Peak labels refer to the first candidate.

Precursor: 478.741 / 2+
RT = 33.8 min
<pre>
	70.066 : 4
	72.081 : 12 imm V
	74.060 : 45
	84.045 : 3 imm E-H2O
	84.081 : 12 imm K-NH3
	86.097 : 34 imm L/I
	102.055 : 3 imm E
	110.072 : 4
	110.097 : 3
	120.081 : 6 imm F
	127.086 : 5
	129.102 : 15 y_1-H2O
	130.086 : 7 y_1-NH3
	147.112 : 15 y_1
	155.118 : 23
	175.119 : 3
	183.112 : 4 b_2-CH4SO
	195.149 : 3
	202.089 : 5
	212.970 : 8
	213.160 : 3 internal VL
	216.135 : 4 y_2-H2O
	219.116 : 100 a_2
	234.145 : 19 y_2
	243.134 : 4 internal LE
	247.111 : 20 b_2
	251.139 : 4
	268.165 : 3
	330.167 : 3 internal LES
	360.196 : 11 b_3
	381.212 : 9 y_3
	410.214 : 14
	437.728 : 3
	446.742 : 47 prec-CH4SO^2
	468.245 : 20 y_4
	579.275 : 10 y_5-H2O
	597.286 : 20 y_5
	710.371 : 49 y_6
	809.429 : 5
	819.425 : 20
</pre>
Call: M(ox)VLESFSK, probability 0.99
Mods: oxidation on M1 | Elemental formula: C42H69N9O14S | Calculated mass: 955.4685 Da | Backbone bonds with an ion: 6 of 7 | Residues the ladder does not order: M1-V2

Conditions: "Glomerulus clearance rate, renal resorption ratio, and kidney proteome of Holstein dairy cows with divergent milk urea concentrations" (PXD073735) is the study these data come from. This sample is of Bos taurus origin. Cleavage enzyme: trypsin. Data were collected on Q Exactive HF.